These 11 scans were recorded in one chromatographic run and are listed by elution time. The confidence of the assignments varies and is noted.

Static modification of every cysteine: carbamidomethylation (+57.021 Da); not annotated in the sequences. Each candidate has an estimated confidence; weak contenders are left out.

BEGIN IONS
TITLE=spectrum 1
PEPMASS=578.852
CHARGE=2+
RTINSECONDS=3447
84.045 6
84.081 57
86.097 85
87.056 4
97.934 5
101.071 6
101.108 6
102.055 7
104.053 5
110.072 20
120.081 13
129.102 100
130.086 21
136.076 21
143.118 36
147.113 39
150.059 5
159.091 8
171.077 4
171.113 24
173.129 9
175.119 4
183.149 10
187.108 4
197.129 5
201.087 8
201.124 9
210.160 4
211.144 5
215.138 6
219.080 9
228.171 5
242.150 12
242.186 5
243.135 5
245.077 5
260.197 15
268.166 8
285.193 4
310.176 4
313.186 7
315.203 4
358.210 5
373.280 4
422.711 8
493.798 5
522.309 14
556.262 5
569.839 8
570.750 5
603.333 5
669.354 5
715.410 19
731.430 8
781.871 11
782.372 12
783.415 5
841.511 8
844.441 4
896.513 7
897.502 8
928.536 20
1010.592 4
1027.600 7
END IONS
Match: KVSPEEIIIK with an M+1 precursor
Reliability: very high, 99%
Matched intensity: 52%
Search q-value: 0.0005
Residues whose order the peaks leave open: P4-I7
What each peak is: y1 (147.113), y2 (260.197), y3 (373.280), y7 (841.511), y8 (928.536), y9 (1027.600), b2 (228.171), b3 (315.203), b8 (896.513), y1-H2O (129.102), y1-NH3 (130.086), y2-H2O (242.186), b2-H2O (210.160), b2-NH3 (211.144), a1 (101.108), precursor-NH3++ (569.839), imm(E-H2O) (84.045), imm(K-NH3) (84.081), imm(L/I) (86.097), imm(E) (102.055)

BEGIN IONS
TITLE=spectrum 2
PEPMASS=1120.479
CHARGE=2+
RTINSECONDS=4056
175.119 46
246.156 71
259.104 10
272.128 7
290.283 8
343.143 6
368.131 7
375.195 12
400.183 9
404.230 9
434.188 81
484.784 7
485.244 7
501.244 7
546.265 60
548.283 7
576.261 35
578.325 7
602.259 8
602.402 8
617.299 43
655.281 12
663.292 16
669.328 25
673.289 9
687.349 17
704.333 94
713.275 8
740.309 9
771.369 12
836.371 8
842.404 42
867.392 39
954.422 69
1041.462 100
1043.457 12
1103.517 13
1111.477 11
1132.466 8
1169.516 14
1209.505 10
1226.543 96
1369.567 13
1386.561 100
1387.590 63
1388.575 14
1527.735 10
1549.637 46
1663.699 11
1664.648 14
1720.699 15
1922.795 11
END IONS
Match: IGFGGSGNYCGQSSYSAGNEAR with an M+1 precursor
Reliability: very high, 99%
Matched intensity: 66%
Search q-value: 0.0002
Residues whose order the peaks leave open: I1-G4, G5-S6, G18-E20
What each peak is: y1 (175.119), y2 (246.156), y5 (546.265), y6 (617.299), y7 (704.333), y8 (867.392), y9 (954.422), y10 (1041.462), y11 (1169.516), y12 (1226.543), y13 (1386.561), y14 (1549.637), y15 (1663.699), y16 (1720.699), b4 (375.195), y11-H2O++ (576.261), y12-NH3 (1209.505), b6-H2O (501.244), b8-NH3 (673.289), b9-NH3 (836.371), precursor-NH3++ (1111.477), int(SGN) (259.104)

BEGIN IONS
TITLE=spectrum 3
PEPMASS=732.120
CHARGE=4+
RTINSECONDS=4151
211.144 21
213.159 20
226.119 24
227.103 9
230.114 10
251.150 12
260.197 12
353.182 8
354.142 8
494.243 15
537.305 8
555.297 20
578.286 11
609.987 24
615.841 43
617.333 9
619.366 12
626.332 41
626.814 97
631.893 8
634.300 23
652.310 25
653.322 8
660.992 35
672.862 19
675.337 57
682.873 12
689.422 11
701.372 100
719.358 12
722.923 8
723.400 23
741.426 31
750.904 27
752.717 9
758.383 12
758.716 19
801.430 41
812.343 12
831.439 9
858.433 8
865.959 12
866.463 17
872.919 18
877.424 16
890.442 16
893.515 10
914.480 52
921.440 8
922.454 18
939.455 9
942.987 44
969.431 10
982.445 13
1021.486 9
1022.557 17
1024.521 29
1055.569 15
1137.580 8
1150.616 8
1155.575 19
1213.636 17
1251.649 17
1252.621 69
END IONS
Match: TGPPPMAPQYGPETVGNPYPYGRPKPR with an M+1 precursor
Reliability: high, 90%
Matched intensity: 41%
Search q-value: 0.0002
Residues whose order the peaks leave open: T1-P3, P5-A7, P8-Q9, P18-R27
What each peak is: y10++ (615.841), y11++ (672.862), y12++ (701.372), y13++ (750.904), y14++ (801.430), y15++ (865.959), y16++ (914.480), y16+++ (609.987), y17++ (942.987), y18++ (1024.521), y20+++ (758.383), y24+++ (890.442), b4 (353.182), b7 (652.310), b9 (877.424), y10-NH3 (1213.636), b7-H2O (634.300), int(PPPMA) (494.243), y20+++ isotope (758.716), y15++ isotope (866.463)

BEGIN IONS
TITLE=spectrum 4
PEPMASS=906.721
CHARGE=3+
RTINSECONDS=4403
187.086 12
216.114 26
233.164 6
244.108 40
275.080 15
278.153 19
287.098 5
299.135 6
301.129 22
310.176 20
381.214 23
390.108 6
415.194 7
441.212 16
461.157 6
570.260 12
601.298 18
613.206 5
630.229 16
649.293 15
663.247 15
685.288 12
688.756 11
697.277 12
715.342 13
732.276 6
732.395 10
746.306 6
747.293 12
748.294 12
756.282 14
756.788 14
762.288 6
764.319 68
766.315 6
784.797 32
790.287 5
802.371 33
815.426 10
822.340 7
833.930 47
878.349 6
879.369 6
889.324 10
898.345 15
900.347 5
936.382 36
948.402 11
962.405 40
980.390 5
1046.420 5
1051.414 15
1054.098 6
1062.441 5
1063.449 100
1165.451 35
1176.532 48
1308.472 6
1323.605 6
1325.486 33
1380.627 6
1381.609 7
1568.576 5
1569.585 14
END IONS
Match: KNGDYADPSNCNGFITCSNGYAYK with an M+2 precursor
Reliability: very high, 98%
Matched intensity: 48%
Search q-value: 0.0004
Residues whose order the peaks leave open: K1-D4, Y5-A6, P8-S9, C11-N12, G20-Y21, Y23-K24
What each peak is: y2 (310.176), y3 (381.214), y5 (601.298), y6 (715.342), y7 (802.371), y8 (962.405), y9 (1063.449), y10 (1176.532), y11 (1323.605), y12 (1380.627), b4 (415.194), b6 (649.293), b7 (764.319), b9 (948.402), b10 (1062.441), b13++ (697.277), y9-NH3 (1046.420), b7-H2O (746.306), b7-NH3 (747.293), b13-NH3++ (688.756), b14-NH3++ (762.288), int(NC) (275.080), int(NGD) (287.098), int(PSN) (299.135), int(PSNCNG) (630.229), b7-NH3 isotope (748.294)

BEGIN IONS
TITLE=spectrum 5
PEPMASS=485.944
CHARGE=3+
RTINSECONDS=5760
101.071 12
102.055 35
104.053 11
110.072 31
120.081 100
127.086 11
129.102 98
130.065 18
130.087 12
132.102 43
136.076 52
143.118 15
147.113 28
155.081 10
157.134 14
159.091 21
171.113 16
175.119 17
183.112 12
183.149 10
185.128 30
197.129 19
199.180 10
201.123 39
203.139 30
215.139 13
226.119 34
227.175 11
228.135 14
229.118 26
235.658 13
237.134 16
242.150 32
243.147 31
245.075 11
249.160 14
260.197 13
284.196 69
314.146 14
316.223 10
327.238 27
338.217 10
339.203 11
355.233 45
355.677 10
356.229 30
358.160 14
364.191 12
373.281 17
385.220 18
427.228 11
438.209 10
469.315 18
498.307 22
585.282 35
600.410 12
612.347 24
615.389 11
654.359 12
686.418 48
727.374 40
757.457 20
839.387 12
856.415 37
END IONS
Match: VEELNLAANQLLK with an M+1 precursor
Reliability: very high, 98%
Matched intensity: 26%
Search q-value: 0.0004
Residues whose order the peaks leave open: V1-E2, L4-N5, A8-Q10
What each peak is: y1 (147.113), y2 (260.197), y3 (373.281), y6 (686.418), y7 (757.457), b2 (229.118), b3 (358.160), b5 (585.282), y1-H2O (129.102), y1-NH3 (130.087), a2 (201.123), imm(Q) (101.071), imm(E) (102.055)

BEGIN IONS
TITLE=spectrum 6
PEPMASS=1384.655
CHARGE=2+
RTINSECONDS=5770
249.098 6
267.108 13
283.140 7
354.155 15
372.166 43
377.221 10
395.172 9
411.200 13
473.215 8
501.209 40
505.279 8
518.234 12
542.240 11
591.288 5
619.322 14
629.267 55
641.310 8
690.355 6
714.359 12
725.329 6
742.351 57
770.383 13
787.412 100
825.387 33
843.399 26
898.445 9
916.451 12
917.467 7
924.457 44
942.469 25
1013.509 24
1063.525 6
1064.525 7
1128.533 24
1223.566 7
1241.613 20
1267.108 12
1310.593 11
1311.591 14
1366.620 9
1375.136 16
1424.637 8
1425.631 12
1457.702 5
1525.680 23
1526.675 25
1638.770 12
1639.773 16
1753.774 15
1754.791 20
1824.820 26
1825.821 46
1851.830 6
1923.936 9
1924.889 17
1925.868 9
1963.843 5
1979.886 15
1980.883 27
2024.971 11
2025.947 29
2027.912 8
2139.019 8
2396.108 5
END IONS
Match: AYHEQLTVADITN[Deamidated]SCFEPANQMVK with an M+1 precursor
Reliability: moderate, 65%
Other contenders: AYHEQLTVADITNSCFEPANQMVK with an M+2 precursor - very low, 25%
A deamidated peptide is hard to tell from a heavier isotope of the unmodified one.
What each peak is, assuming the first: y3 (377.221), y4 (505.279), y5 (619.322), y6 (690.355), y7 (787.412), y8 (916.451), y9 (1063.525), y10 (1223.566), y11 (1310.593), y12 (1425.631), y13 (1526.675), y14 (1639.773), y15 (1754.791), y16 (1825.821), y17 (1924.889), y18 (2025.947), y19 (2139.019), y21 (2396.108), y22++ (1267.108), b3 (372.166), b4 (501.209), b5 (629.267), b6 (742.351), b7 (843.399), b8 (942.469), b9 (1013.509), b10 (1128.533), b11 (1241.613), b13 (1457.702), b16 (1851.830), b17 (1980.883), y7-NH3 (770.383), y8-H2O (898.445), b3-H2O (354.155), b6-NH3 (725.329), b7-H2O (825.387), b8-H2O (924.457), b17-NH3 (1963.843), a4 (473.215), a6 (714.359), precursor-H2O++ (1375.136), int(HE-H2O) (249.098), int(HE) (267.108), int(PAN) (283.140), int(PANQ) (411.200), int(PANQM) (542.240), int(PANQMV) (641.310), y9 isotope (1064.525), y11 isotope (1311.591)

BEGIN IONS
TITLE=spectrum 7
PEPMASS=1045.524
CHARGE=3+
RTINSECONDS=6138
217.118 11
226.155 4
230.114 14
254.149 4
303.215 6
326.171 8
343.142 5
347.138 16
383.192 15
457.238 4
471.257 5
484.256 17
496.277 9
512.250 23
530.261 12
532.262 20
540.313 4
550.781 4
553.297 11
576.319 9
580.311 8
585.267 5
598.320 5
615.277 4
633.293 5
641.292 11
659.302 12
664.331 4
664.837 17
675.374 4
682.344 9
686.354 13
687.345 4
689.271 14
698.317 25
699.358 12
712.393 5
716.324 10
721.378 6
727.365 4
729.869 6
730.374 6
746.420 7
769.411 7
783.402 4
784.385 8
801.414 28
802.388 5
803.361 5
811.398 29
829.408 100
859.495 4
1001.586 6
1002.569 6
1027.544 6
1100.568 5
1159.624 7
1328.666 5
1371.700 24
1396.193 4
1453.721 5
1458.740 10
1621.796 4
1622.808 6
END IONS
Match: TQISGEKQEVIDLAYSPDGGWLAVASDRK with an M+1 precursor
Reliability: high, 90%
Matched intensity: 33%
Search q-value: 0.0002
Residues whose order the peaks leave open: T1-Q2, S4-V10, I11-D12, P17-D18, G19-W21, A25-D27, R28-K29
What each peak is: y2 (303.215), y5 (576.319), y6 (675.374), y7 (746.420), y8 (859.495), y11 (1159.624), y11++ (580.311), y13 (1371.700), y13++ (686.354), y14 (1458.740), y14++ (729.869), y15 (1621.796), y15++ (811.398), y26++ (1396.193), b2 (230.114), b10 (1100.568), b10++ (550.781), b12 (1328.666), b12++ (664.837), b13++ (721.378), y15-H2O++ (802.388), b3-NH3 (326.171), b7-NH3 (727.365), b11-H2O++ (598.320), y14++ isotope (730.374), y15 isotope (1622.808)

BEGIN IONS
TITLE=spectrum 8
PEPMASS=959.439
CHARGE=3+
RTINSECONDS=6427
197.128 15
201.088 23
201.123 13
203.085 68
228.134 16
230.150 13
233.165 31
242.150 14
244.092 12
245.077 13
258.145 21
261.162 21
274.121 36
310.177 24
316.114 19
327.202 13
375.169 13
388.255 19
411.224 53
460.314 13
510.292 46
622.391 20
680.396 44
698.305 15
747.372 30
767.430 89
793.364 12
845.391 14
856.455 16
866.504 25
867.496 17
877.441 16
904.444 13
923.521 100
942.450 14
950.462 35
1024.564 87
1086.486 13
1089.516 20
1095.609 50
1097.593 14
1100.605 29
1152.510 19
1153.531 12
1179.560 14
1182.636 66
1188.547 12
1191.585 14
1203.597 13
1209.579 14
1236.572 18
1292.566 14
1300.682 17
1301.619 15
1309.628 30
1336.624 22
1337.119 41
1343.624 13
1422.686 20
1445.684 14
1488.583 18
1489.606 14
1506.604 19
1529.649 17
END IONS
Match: AMAEDECLFHSAGSWSATGVSGIVTYK with an M+2 precursor
Reliability: very high, 99%
Matched intensity: 61%
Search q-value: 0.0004
Residues whose order the peaks leave open: A1-M2, D5-F9, H10-S14, G22-I23, Y26-K27
What each peak is: y2 (310.177), y3 (411.224), y4 (510.292), y6 (680.396), y7 (767.430), y8 (866.504), y9 (923.521), y10 (1024.564), y11 (1095.609), y12 (1182.636), y18++ (904.444), y23++ (1236.572), y25++ (1336.624), b2 (203.085), b3 (274.121), b14 (1506.604), y24-NH3++ (1292.566), b14-H2O (1488.583), int(AE) (201.088), int(VT) (201.123), int(LF-CO) (233.165), int(ED) (245.077), int(TGV) (258.145), int(LF) (261.162), int(AED) (316.114), y25++ isotope (1337.119)

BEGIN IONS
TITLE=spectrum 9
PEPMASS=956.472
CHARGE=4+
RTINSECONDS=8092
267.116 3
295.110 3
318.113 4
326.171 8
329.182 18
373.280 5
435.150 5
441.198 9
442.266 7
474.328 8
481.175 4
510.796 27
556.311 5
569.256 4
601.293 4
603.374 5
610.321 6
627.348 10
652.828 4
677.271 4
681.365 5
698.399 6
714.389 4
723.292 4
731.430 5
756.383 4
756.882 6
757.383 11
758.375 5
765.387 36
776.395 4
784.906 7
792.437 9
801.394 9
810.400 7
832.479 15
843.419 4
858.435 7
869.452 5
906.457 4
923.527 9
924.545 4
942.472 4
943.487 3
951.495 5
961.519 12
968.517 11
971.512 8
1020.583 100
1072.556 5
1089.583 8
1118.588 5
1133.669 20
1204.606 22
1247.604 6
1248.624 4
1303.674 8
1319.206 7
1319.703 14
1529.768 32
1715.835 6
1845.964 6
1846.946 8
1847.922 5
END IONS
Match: SQLLNAAGNVGSSGAQLLEYMGEPEVDQETQETLLK with an M+3 precursor
Reliability: high, 90%
Matched intensity: 48%
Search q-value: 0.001
Residues whose order the peaks leave open: S1-L3, A7-N9, G11-M21, G22-E23, P24-E25, L34-K36
What each peak is: y3 (373.280), y4 (474.328), y5 (603.374), y6 (731.430), y7 (832.479), y8 (961.519), y9 (1089.583), y10 (1204.606), y11 (1303.674), y13 (1529.768), y13++ (765.387), y15 (1715.835), b3 (329.182), b4 (442.266), b5 (556.311), b6 (627.348), b9 (869.452), b10 (968.517), y9-NH3 (1072.556), y13-H2O++ (756.383), y13-NH3++ (756.882), b6-NH3 (610.321), b7-NH3 (681.365), b10-NH3 (951.495), int(YM-CO) (267.116), int(YM) (295.110), int(MGE) (318.113), int(PEV) (326.171), int(PEVD) (441.198), int(EYMG) (481.175), int(PEVDQ) (569.256), y13-NH3++ isotope (757.383)

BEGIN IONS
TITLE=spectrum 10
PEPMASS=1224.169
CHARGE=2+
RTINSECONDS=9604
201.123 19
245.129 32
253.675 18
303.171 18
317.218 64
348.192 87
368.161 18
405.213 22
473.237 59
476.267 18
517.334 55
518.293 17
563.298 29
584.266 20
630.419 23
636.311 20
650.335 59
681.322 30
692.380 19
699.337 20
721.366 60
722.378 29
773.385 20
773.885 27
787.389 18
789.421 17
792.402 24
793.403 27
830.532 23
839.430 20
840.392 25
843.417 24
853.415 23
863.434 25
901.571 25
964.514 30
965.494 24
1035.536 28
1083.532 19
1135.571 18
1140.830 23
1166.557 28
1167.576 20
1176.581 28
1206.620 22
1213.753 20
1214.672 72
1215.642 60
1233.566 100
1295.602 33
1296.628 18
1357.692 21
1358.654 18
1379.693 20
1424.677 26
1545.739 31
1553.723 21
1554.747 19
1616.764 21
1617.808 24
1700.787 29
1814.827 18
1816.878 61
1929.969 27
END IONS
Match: ATFAELREEADQLAASLLSLGIK with an M+1 precursor
Reliability: moderate, 80%
What each peak is: y3 (317.218), y5 (517.334), y6 (630.419), y8 (830.532), y9 (901.571), y12 (1213.753), b7 (789.421), b11 (1233.566), b12++ (681.322), b14 (1545.739), b14++ (773.385), b15 (1616.764), b17 (1816.878), b18 (1929.969), b18++ (965.494), b16-H2O++ (843.417), precursor-H2O++ (1214.672), b14++ isotope (773.885)

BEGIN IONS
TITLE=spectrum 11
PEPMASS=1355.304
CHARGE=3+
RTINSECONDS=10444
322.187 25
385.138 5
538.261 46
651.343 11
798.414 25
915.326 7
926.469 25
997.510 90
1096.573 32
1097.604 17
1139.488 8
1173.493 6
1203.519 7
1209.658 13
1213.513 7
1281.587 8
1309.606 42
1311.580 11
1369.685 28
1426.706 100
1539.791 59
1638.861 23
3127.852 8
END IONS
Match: ADLWENCHIGLPDGDTEANDSLVLGCLVAQFISEFR with an M+2 precursor
Reliability: moderate, 65%
Other contenders: ADLWENCHIGLPDGDTEAN[Deamidated]DSLVLGCLVAQFISEFR with an M+1 precursor - very low, 20%
A deamidated peptide is hard to tell from a heavier isotope of the unmodified one.
What each peak is, assuming the first: y2 (322.187), y4 (538.261), y5 (651.343), y6 (798.414), y7 (926.469), y8 (997.510), y9 (1096.573), y10 (1209.658), y11 (1369.685), y12 (1426.706), y13 (1539.791), y14 (1638.861), b9 (1139.488), b22-H2O++ (1203.519)

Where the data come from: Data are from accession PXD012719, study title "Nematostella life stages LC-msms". This sample is of Nematostella vectensis origin. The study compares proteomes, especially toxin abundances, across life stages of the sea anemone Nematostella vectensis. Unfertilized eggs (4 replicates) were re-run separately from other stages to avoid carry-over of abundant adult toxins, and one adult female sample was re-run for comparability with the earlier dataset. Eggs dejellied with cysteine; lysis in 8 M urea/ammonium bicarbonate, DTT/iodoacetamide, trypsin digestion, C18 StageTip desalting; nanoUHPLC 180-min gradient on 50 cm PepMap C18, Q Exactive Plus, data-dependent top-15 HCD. The protein sample was treated with trypsin for digestion. Ions fragmented via HCD.